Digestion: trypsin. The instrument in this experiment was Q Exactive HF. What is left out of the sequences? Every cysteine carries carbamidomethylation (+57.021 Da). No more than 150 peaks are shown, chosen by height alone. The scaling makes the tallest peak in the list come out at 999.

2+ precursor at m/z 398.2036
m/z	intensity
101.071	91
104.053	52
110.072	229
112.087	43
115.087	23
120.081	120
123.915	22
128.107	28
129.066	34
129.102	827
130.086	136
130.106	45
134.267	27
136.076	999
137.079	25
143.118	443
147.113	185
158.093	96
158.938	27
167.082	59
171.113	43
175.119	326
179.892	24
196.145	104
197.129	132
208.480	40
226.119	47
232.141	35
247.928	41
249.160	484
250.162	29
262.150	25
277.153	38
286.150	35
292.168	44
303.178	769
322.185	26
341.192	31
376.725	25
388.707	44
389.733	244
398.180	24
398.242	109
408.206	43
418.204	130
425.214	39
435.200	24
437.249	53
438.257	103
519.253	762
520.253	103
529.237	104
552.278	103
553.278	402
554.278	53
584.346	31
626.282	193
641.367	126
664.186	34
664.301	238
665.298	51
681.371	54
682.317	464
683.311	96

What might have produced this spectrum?
IYTDAGR
Estimated confidence: 99%

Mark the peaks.
101.07 internal AG-CO
112.09 R-NH3 immonium
129.07 internal AG
136.08 Y immonium
137.08 Y immonium isotope
158.09 y1-NH3+
175.12 y1+
232.14 y2+
249.16 a2+
250.16 a2+ isotope
277.15 b2+
286.15 y3-NH3+
303.18 y3+
418.20 y4+
519.25 y5+
520.25 y5+ isotope
664.30 y6-H2O+
665.30 y6-H2O+ isotope
682.32 y6+

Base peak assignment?
m/z 136.076 is due to Y immonium, that is, the immonium ion of tyrosine.